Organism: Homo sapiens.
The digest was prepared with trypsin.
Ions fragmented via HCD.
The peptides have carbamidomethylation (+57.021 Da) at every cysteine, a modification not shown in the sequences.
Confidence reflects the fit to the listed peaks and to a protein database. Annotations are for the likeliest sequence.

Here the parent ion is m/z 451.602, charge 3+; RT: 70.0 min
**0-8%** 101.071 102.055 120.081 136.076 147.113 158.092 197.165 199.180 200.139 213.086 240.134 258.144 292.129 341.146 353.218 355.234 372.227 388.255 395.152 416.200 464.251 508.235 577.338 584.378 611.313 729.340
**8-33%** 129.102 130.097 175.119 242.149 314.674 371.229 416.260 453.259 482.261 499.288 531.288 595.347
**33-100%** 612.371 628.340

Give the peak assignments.
m/z 175.119: y1
m/z 416.260: y3
m/z 531.288: y4
m/z 628.340: y5
m/z 314.674: y5^2
m/z 258.144: b2
m/z 371.229: b3
m/z 499.288: b4
m/z 612.371: b5
m/z 158.092: y1-NH3
m/z 611.313: y5-NH3
m/z 240.134: b2-H2O
m/z 353.218: b3-H2O
m/z 482.261: b4-NH3
m/z 595.347: b5-NH3
m/z 584.378: a5
m/z 213.086: PD internal
m/z 242.149: LQ internal
m/z 341.146: PDQ internal
m/z 355.234: LQL internal
m/z 101.071: immonium Q
m/z 102.055: immonium E

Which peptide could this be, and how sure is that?
1. KELQLIPDQLR - 0.99